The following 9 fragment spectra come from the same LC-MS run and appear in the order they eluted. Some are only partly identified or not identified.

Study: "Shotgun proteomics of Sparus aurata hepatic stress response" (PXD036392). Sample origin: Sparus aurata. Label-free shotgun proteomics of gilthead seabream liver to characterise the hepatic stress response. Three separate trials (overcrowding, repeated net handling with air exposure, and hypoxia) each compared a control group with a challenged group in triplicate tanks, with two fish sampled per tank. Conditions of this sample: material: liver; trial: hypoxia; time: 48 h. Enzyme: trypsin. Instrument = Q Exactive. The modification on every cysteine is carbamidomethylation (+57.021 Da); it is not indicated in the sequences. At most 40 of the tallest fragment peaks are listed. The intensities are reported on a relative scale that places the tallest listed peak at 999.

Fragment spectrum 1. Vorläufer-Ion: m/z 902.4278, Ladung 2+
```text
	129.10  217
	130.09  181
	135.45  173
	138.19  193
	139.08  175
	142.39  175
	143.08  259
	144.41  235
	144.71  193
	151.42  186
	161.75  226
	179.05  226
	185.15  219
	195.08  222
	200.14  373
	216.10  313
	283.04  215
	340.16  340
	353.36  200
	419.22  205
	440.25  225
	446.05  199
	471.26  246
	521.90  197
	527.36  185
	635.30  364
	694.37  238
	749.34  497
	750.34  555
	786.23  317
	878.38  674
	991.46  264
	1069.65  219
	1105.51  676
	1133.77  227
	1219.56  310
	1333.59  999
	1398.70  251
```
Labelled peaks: 129.10 = y1-H2O, 130.09 = y1-NH3, 143.08 = b2, 200.14 = y2-H2O, 216.10 = internal-TN, 340.16 = b4-H2O, 419.22 = y5, 471.26 = b5, 635.30 = y7, 749.34 = y8, 878.38 = y9, 991.46 = y10, 1105.51 = y12, 1219.56 = y13, 1333.59 = y14
Sequence: AATNINNGGLENSESGGAK
Confidence: 99%
Explained intensity: 53%; Neutral mass: 1802.841 Da; Residues whose order the peaks leave open: T3-I5, S13-E14, S15-K19

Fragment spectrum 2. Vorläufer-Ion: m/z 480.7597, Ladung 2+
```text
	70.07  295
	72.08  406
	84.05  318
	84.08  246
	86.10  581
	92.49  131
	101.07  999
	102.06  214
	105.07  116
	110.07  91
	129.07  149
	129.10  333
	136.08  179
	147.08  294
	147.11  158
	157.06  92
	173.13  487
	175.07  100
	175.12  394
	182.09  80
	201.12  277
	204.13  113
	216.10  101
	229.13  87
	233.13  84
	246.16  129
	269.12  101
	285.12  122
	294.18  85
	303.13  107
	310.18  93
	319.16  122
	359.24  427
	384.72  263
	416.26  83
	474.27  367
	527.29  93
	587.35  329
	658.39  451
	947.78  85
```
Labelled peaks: 84.05 = Q-NH3 immonium, 86.10 = L/I immonium, 101.07 = Q immonium, 147.08 = a2, 157.06 = b2-H2O, 175.07 = b2, 175.12 = y1, 216.10 = internal-SQ, 229.13 = y2-NH3, 246.16 = y2, 285.12 = b3-H2O, 294.18 = y5^2, 303.13 = b3, 359.24 = y3, 384.72 = y7-H2O^2, 474.27 = y4, 587.35 = y5, 658.39 = y6
Sequence: SSQALDIAR
Confidence: 99%
Explained intensity: 57%; Neutral mass: 959.505 Da; Residues whose order the peaks leave open: none

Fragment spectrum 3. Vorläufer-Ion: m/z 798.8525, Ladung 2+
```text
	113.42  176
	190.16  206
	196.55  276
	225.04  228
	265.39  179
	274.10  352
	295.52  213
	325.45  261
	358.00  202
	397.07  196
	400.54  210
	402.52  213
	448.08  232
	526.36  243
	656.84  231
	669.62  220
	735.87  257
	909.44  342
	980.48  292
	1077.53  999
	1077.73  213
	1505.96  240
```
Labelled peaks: 274.10 = b3, 909.44 = y8, 980.48 = y9, 1077.53 = y10
Sequence: DGTMDPAGTCTTLTR
Confidence: 90%
Explained intensity: 33%; Neutral mass: 1595.690 Da; Residues whose order the peaks leave open: D1-T3, M4-D5, G8-R15

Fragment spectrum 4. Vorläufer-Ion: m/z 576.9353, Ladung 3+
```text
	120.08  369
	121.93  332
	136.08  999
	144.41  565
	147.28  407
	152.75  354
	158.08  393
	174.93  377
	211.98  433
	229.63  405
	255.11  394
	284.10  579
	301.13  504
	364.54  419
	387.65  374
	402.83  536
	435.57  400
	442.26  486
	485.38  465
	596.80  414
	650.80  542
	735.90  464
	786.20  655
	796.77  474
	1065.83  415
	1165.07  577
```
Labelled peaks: 120.08 = F immonium, 136.08 = Y immonium, 301.13 = b2, 650.80 = y10^2
Sequence: YHQLYAFDRDMNR
Confidence: 60%
Next best: anything else (confidence 40%)
Neutral mass: 1727.784 Da

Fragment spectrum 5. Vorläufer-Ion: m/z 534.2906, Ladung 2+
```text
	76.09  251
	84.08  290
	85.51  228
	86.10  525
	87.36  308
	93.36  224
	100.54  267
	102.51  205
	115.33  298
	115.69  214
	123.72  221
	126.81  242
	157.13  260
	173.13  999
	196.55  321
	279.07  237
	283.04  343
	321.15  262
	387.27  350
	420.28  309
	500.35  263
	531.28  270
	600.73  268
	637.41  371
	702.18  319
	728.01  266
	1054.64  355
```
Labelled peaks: 86.10 = L/I immonium, 387.27 = y3, 500.35 = y4
Sequence: DPEPELLVR
Confidence: 90%
Explained intensity: 13%; Neutral mass: 1066.567 Da; Residues whose order the peaks leave open: D1-E5, L7-R9

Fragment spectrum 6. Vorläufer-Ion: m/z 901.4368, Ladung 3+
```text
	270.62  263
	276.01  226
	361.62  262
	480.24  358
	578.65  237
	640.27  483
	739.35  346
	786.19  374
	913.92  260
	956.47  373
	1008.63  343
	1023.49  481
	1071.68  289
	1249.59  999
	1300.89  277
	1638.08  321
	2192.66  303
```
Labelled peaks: 480.24 = y4, 640.27 = y5, 739.35 = y6, 956.47 = b9, 1023.49 = y9, 1249.59 = y11
Sequence: VDATQVEVNPLGETPEGQVVCFDAK
Confidence: 90%
Explained intensity: 49%; Neutral mass: 2701.289 Da; Residues whose order the peaks leave open: V1-N9, P10-T14, P15-E16, G17-V19, F22-K25

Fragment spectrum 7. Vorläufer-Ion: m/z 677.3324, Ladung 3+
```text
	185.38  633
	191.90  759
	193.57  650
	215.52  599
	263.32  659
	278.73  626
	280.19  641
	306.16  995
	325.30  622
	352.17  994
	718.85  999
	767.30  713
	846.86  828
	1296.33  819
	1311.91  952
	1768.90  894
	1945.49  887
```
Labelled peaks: 306.16 = y2, 352.17 = b3, 718.85 = y12^2
Sequence: GFFIEPTVFSNVRDDMR
Confidence: 60%
Next best: anything else (confidence 40%)
Neutral mass: 2028.975 Da

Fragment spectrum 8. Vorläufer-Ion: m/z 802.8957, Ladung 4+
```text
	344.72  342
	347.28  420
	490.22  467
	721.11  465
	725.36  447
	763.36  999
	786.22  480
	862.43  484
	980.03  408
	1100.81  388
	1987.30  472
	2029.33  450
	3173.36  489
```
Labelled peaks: 490.22 = y4, 763.36 = y7, 862.43 = y8
Sequence: IFTLPEQCLVYPAHDYLGQTVSSVGEER
Confidence: 60%
Next best: anything else (confidence 40%)
Neutral mass: 3207.554 Da

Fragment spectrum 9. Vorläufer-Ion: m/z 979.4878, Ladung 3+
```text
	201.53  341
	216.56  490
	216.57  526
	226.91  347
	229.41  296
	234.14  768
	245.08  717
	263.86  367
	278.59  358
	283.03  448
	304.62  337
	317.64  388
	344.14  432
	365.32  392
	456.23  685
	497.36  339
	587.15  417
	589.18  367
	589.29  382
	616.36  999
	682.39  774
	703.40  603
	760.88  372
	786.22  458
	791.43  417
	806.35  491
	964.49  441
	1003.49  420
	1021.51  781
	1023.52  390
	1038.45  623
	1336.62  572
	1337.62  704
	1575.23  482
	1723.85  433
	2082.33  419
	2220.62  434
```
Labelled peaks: 234.14 = y2, 245.08 = b2, 344.14 = b3, 456.23 = internal-PMVQ, 616.36 = y6, 682.39 = internal-PMVQLL, 703.40 = y7, 806.35 = b7, 964.49 = y10, 1021.51 = y11, 1336.62 = y14, 1337.62 = y14 13C
Sequence: EDVFTDVPMVQLLLGEEGSSSSPATISK
Confidence: 90%
Explained intensity: 44%; Neutral mass: 2935.442 Da; Residues whose order the peaks leave open: E1-D2, F4-V7, P8-L14, G15-E17, P23-I26, S27-K28